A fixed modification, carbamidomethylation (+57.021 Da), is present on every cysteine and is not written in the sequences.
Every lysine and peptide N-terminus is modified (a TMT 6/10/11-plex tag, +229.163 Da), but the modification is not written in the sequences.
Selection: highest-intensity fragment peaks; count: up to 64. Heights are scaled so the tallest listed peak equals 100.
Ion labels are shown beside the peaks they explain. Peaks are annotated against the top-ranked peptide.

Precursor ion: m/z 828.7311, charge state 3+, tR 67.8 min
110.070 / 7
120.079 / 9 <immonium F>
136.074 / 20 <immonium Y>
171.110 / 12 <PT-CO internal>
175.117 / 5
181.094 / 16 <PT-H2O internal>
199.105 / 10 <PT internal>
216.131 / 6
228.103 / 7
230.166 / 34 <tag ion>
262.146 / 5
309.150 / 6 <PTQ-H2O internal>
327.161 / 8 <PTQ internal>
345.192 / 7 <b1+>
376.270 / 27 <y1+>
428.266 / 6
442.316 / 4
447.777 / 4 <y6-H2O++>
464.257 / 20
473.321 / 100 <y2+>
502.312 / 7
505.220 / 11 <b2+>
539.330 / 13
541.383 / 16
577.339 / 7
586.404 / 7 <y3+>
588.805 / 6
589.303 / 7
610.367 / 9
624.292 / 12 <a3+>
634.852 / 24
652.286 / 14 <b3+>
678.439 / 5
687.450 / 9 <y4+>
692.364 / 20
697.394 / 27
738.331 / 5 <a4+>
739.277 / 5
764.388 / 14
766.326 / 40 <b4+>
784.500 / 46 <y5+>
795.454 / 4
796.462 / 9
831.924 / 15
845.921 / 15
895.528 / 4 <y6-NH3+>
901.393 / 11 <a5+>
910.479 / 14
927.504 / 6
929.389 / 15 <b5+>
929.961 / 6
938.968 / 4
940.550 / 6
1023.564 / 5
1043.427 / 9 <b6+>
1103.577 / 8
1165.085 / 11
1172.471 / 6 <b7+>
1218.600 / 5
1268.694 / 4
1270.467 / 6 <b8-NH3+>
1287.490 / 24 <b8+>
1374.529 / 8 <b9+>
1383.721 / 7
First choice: DCFNYNEDSPTQPTLPK (0.99)
PTMs: only the fixed ones
Precursor mass error: -13.3 ppm
Intensity explained: 59%
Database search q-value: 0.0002
Source protein: A-kinase anchor protein 6 (Akap6, Q2VEB4)
Another precursor seems to contribute: GIAGRQDILDDSGYVSAYK, charge 3, m/z 829.44; its peaks: y2+ 539.330, y3+ 610.367, y4+ 697.394, y5+ 796.462, b7+ 927.504, y8+ 1103.577, y9+ 1218.600, b10+ 1268.694, b11+ 1383.721

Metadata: Organism: Mus musculus. Sample details: run type: fraction series; material: striatum; mixed conditions: vehicle + L-dopa and sitagliptin + L-dopa; fraction: fraction 11. Protein cleavage by trypsin. Which instrument and fragmentation? Orbitrap Exploris 240 and HCD.